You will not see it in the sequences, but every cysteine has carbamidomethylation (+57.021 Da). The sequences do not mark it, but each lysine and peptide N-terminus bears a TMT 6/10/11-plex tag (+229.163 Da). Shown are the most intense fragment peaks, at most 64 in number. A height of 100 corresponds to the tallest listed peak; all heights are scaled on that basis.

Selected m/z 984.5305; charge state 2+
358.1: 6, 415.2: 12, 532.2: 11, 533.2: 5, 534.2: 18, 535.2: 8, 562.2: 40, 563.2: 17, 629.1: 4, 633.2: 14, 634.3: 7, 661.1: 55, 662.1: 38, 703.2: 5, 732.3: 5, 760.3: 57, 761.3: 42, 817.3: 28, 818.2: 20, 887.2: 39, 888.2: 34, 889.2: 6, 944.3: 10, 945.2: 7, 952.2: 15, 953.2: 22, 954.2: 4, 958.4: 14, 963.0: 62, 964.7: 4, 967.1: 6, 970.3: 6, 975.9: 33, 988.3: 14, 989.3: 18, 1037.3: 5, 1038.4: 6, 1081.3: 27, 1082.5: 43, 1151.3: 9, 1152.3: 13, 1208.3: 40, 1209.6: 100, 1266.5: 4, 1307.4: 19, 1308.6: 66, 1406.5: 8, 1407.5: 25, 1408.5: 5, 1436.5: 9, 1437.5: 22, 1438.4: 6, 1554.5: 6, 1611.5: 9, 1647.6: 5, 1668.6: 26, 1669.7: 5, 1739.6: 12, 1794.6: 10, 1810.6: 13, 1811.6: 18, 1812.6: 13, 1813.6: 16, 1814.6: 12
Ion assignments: 532.2 is y4, 703.2 is y6, 887.2 is y8, 988.3 is y9, 1151.3 is y10, 1208.3 is y11, 1307.4 is y12, 1406.5 is y13, 358.1 is b2, 415.2 is b3, 562.2 is b4, 661.1 is b5, 760.3 is b6, 817.3 is b7, 1081.3 is b9, 1436.5 is b13, 629.1 is y5-NH3, 970.3 is y9-H2O, 534.2 is a4, 633.2 is a5, 732.3 is a6, 533.2 is y4 isotope, 563.2 is b4 isotope
Peptide call: AGGFVVGYTPSGNPIFR (99%)
Elemental formula: C89[13C]4H139N22[15N]O24
Calculated mass: 1967.0468 Da
Mass error: -0.2 ppm
Explained intensity: 36%
Species: Mus musculus
Order not fixed by the main ion series: A1-G2, P10-S11, G12-N13, P14-R17

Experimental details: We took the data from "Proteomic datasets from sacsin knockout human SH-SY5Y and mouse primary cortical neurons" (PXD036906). Source species: Mus musculus. The proteins had been digested by trypsin. Acquired with CID fragmentation. MS2 resolution: low (0.5 m/z tolerance).